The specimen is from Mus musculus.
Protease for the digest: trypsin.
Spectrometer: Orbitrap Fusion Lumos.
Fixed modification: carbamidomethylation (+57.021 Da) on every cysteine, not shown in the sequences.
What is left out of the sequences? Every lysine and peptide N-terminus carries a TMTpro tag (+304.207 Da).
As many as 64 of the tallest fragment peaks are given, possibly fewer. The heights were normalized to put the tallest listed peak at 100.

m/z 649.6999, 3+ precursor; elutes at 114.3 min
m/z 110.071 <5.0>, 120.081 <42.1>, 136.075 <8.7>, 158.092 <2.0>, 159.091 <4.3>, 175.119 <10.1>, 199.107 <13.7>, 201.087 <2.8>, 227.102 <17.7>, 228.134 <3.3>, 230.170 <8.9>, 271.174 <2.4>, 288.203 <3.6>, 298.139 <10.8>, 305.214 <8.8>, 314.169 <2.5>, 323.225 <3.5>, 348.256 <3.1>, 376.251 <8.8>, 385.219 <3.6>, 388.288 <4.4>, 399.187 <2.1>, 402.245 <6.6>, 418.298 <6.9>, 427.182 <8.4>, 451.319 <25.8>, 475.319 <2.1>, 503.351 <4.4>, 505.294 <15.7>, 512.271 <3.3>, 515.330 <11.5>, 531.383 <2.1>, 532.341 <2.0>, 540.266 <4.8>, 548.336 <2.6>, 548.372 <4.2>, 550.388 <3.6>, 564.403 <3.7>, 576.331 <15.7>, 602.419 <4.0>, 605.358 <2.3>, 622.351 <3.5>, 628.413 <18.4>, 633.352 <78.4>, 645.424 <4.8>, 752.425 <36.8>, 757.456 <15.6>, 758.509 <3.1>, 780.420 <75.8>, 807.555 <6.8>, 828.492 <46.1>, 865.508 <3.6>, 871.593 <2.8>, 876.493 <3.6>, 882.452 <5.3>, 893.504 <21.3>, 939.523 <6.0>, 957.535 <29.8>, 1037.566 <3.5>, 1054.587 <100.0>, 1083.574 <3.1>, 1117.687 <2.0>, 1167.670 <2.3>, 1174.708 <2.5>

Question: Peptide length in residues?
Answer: 15 amino acid residues.

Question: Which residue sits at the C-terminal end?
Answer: Arginine (R).

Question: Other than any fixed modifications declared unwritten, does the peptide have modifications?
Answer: No reportable modification.

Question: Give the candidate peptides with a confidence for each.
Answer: AEAGFLPEAELLNLR (confident)

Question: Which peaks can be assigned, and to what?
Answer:
* 120.081 = imm F
* 158.092 = y1-NH3
* 175.119 = y1
* 199.107 = internal-PE-CO
* 201.087 = internal-EA
* 227.102 = internal-PE
* 228.134 = internal-LN
* 271.174 = y2-NH3
* 288.203 = y2
* 298.139 = internal-PEA
* 305.214 = intact tag
* 314.169 = internal-AEL
* 348.256 = a1
* 376.251 = b1
* 385.219 = y3-NH3
* 402.245 = y3
* 427.182 = internal-PEAE
* 505.294 = b2
* 515.330 = y4
* 540.266 = internal-PEAEL
* 548.336 = a3
* 576.331 = b3
* 605.358 = a4
* 628.413 = y5
* 633.352 = b4
* 752.425 = a5
* 757.456 = y6
* 780.420 = b5
* 828.492 = y7
* 865.508 = a6
* 893.504 = b6
* 939.523 = y8-H2O
* 957.535 = y8
* 1037.566 = y9-NH3
* 1054.587 = y9
* 1167.670 = y10

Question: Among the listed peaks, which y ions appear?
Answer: y1, y2, y3, y4, y5, y6, y7, y8, y9 and y10.